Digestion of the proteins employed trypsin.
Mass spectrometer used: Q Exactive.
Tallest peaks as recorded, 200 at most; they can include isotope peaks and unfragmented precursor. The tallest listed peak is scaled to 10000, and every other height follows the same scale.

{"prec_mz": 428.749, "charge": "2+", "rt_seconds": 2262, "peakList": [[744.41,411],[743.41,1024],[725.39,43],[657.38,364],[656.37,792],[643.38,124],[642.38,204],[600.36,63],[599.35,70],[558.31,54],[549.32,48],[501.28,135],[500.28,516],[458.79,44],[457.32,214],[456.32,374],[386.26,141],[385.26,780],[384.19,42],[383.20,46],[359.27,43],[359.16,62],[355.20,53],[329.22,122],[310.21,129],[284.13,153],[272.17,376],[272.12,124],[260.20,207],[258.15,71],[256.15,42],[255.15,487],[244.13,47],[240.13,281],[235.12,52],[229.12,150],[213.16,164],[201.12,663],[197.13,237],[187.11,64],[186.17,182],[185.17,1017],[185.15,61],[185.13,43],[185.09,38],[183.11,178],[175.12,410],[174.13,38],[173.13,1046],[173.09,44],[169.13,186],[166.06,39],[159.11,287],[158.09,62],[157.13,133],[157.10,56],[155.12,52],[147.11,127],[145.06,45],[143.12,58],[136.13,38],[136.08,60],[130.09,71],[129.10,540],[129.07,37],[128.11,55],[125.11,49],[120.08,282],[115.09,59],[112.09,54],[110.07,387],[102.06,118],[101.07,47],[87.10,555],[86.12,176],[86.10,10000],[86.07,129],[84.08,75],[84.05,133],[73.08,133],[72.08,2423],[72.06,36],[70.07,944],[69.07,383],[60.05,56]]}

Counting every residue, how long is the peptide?
The peptide has 8 residues.

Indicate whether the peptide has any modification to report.
No, nothing to report.

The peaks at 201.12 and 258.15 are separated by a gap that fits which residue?
gap=57.03; residue=glycine (G); residue mass=57.02

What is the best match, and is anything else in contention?
  ISGVDLPR | 99%

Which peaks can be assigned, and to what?
- immonium S, 60.05
- immonium P, 70.07
- immonium V, 72.08
- immonium V 13C, 73.08
- immonium L/I, 86.10
- immonium L/I 13C, 87.10
- immonium R-NH3, 112.09
- int GV-CO, 129.10
- int SG, 145.06
- int GV, 157.10
- y1-NH3, 158.09
- a2, 173.13
- a2 13C, 174.13
- y1, 175.12
- b2-H2O, 183.11
- b2, 201.12
- int DL, 229.12
- b3-H2O, 240.13
- int SGV, 244.13
- y2-NH3, 255.15
- y2-NH3 13C, 256.15
- b3, 258.15
- int GVD, 272.12
- y2, 272.17
- int SGVD, 359.16
- y3, 385.26
- y3 13C, 386.26
- y4, 500.28
- y4 13C, 501.28
- y5, 599.35
- y6, 656.37
- y6 13C, 657.38
- y7-H2O, 725.39
- y7, 743.41
- y7 13C, 744.41